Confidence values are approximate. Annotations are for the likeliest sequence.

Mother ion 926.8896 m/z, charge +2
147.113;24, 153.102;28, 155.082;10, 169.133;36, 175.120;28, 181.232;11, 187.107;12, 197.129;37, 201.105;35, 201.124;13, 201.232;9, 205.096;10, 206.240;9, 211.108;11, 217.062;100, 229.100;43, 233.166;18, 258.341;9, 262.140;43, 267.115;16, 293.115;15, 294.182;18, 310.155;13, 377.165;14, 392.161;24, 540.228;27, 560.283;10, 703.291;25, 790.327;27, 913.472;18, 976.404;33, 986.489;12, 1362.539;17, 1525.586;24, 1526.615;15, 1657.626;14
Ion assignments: 147.113 [y1+ +K]; 262.140 [y2+ +D]; 377.165 [y3+ +D]; 540.228 [y4+ +Y]; 703.291 [y5+ +Y]; 790.327 [y6+ +S]; 976.404 [y7+ +W]; 1362.539 [y10+ +EEQ]; 1525.586 [y11+ +Y]; 197.129 [b2+ +VP]; 310.155 [b3-H2O+]; 169.133 [a2+]; 392.161 [PMY internal]
Plausible peptides: {"VPMYEEQWSYYDDK": "99%"}
Mods: none
Chemical formula: C85H113N17O28S
Calculated mass: 1851.7662 Da
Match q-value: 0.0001
Protein match: Tight junction protein 1 (TJP1, Q07157)
Location: 1084-1097
Species: Homo sapiens
Order not fixed by the main ion series: V1-P2, E5-Q7

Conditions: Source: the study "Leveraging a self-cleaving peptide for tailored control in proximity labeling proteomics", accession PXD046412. The sample material stems from Homo sapiens. Sample conditions: material: cells; extract: streptavidin pull-down of biotinylated proteins. For digestion, trypsin was used. Measurements were performed with Q Exactive HF as the instrument. Peaks come from MaxQuant's processed lists, in which most multiply charged fragments are given as 1+.